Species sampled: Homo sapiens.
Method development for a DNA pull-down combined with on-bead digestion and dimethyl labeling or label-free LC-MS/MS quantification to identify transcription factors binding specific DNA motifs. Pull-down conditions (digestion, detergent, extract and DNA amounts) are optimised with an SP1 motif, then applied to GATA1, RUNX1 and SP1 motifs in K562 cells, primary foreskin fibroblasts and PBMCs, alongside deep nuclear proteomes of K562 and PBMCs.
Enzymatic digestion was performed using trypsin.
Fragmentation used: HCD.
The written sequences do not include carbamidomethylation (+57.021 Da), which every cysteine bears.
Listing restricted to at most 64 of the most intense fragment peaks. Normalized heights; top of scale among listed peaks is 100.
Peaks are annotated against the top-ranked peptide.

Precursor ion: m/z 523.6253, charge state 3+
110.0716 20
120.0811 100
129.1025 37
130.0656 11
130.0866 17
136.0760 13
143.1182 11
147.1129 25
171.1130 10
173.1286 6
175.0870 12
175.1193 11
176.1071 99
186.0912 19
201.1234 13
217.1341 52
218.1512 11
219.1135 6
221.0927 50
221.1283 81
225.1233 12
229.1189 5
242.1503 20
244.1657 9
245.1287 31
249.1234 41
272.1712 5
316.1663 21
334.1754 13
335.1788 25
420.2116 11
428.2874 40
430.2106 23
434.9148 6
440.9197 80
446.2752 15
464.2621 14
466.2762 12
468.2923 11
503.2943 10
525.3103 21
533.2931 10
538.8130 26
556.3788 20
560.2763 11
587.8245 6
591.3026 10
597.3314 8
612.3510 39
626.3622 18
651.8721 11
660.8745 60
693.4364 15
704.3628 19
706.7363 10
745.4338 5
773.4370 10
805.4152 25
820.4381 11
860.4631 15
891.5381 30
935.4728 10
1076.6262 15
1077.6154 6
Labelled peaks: y_1+ +K 147.1129; y_2+ +A 218.1512; y_4+ +PL 428.2874; y_5+ +K 556.3788; y_6+ +H 693.4364; y_8+ +PT 891.5381; y_8++ 446.2752; y_9++ +N 503.2943; y_10+ +A 1076.6262; y_10++ 538.8130; y_11++ +F 612.3510; y_12++ +P 660.8745; y_12+++ 440.9197; b_2+ +FT 249.1234; y_1-H2O+ 129.1025; y_1-NH3+ 130.0866; y_2-NH3+ 201.1234; y_12-H2O++ 651.8721; a_2+ 221.1283; internal-PF-CO 217.1341; internal-FA 219.1135; internal-PF 245.1287; internal-PFA 316.1663; internal-PFAN 430.2106; internal-PTHK 464.2621; imm. H 110.0716; imm. F 120.0811
Suggested sequence: FTPFANPTHKPLAK, confident, 99%
Modified residues: none; Monoisotopic mass: 1567.8511 Da; Error: +1.9 ppm; Explained intensity: 60%; Bonds covered: 10 of 13; Protein: SWI/SNF-related matrix-associated actin-dependent regulator of chromatin subfamily A-like protein 1 (SMARCAL1, Q9NZC9); Measured neutral mass: 1567.854 Da; Order not shown by the fragments: F1-T2, P7-T8, P11-L12